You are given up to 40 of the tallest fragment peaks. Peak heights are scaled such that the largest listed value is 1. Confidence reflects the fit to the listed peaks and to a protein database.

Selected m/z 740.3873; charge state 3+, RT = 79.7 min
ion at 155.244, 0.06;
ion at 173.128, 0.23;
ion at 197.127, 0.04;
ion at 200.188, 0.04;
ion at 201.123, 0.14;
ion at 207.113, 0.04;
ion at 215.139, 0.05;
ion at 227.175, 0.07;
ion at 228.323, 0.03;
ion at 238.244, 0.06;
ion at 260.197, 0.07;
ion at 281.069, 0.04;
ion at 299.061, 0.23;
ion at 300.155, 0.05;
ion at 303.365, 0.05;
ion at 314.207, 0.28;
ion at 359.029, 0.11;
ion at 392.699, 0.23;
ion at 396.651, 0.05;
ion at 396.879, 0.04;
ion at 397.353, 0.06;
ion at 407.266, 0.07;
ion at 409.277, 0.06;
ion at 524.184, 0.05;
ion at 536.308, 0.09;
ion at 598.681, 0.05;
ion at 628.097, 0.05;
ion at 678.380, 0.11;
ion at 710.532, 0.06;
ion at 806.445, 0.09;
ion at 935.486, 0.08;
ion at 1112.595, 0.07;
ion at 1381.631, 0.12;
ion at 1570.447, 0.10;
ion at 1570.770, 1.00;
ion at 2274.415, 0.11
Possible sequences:
1) SIILLGEIGGDSEEQAAEFLK | 90%
Chemical formula: C98H159N23O35; Theoretical neutral mass: 2218.1369 Da; Precursor mass error: +1.4 ppm; Share of listed intensity explained: 31%; Cleavages seen: 8 of 20; Species: Schistosoma mansoni; Measured neutral mass: 2218.140 Da
Matched peaks: 173.128 is a2, 201.123 is b2, 260.197 is y2, 300.155 is internal LGE, 314.207 is b3, 407.266 is y3, 409.277 is b4-H2O, 536.308 is y4, 678.380 is y6, 806.445 is y7, 935.486 is y8

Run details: The origin of the sample is Schistosoma mansoni. Recorded for this sample: material: esophageal fragment of adult worm; time: adult, 45 days after mouse infection. Proteins were cut into peptides with trypsin. Measurements were performed with Q Exactive HF as the instrument.